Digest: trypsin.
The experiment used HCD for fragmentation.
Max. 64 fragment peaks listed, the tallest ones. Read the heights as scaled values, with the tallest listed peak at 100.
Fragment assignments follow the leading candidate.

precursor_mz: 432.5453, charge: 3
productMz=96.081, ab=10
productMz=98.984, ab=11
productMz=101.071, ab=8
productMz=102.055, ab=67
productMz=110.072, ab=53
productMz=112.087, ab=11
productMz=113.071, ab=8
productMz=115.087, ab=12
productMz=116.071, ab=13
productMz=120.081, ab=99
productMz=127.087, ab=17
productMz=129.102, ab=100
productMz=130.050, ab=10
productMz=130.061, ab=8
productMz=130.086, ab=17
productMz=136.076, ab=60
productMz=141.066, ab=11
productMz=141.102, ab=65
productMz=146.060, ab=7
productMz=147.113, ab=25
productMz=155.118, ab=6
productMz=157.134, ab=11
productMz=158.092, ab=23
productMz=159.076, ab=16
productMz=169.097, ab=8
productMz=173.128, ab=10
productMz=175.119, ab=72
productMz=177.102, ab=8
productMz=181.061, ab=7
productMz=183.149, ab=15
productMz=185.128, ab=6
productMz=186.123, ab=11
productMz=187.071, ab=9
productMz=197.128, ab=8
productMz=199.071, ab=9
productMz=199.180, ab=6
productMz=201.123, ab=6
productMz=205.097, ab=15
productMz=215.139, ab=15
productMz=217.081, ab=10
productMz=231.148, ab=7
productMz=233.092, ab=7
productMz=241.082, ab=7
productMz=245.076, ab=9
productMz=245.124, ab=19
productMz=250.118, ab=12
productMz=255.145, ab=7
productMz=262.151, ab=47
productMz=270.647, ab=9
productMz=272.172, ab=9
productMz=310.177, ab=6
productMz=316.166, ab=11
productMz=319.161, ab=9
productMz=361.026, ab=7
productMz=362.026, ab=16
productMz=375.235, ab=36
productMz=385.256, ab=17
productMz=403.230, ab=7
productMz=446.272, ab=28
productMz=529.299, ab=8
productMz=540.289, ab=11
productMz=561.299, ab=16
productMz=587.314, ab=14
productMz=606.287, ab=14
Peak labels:
- 102.055: immonium E
- 112.087: immonium R-NH3
- 120.081: immonium F
- 158.092: y1-NH3
- 175.119: y1
- 186.123: b1
- 245.124: y2-NH3
- 262.151: y2
- 316.166: b2-NH3
- 375.235: y3
- 446.272: y4
- 561.299: y5
- 606.287: b5
Proposed sequence: [+57.0215]-KFGTDEDALSR (prob. 0.45); K[+57.0215]FGTDEDALSR (prob. 0.30); KFGTD[+57.0215]EDALSR (prob. 0.10)
Measured neutral mass: 1294.614 Da